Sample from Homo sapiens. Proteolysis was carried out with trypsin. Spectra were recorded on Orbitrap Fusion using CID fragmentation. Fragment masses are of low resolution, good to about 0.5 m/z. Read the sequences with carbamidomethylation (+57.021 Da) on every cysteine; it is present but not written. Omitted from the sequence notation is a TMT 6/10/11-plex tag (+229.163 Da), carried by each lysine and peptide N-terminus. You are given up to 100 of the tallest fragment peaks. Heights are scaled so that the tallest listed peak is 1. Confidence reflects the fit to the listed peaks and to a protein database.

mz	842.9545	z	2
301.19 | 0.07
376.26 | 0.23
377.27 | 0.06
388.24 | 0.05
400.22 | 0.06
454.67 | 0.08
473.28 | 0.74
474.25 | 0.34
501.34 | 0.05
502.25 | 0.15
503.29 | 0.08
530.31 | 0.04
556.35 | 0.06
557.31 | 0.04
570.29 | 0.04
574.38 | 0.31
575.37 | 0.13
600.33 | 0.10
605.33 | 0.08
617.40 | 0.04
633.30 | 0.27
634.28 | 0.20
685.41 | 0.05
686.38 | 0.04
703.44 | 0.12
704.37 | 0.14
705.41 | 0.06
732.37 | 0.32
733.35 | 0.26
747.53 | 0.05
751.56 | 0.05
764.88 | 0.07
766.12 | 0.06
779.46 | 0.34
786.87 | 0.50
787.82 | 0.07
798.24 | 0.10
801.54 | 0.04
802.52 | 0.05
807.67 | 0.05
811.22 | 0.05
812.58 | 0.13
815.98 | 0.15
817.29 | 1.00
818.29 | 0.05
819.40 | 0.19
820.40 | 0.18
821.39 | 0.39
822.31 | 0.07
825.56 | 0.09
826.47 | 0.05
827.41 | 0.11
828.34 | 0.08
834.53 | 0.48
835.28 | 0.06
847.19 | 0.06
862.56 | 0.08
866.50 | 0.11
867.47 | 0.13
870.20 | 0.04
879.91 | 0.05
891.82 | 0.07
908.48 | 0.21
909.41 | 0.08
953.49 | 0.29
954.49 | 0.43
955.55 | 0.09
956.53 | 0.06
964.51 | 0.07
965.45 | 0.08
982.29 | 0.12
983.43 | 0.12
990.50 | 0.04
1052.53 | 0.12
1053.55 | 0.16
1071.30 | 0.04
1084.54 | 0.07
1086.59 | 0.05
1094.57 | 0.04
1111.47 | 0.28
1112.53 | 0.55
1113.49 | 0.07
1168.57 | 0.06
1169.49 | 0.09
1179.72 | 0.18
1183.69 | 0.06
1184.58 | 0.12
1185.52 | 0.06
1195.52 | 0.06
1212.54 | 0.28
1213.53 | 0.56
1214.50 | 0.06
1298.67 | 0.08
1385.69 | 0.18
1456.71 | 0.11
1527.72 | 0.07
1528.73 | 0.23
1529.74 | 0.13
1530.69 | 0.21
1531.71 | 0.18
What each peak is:
  301.19 b1
  376.26 y1
  377.27 y1 iso1
  473.28 y2
  574.38 b4
  575.37 b4 iso1
  633.30 y3
  867.47 b6
  1052.53 b8
  1094.57 y7-NH3
  1111.47 y7
  1168.57 y8
  1184.58 a9
  1195.52 b9-NH3
  1212.54 b9
Ranked matches:
1) ATDGHRGQCPK | tentative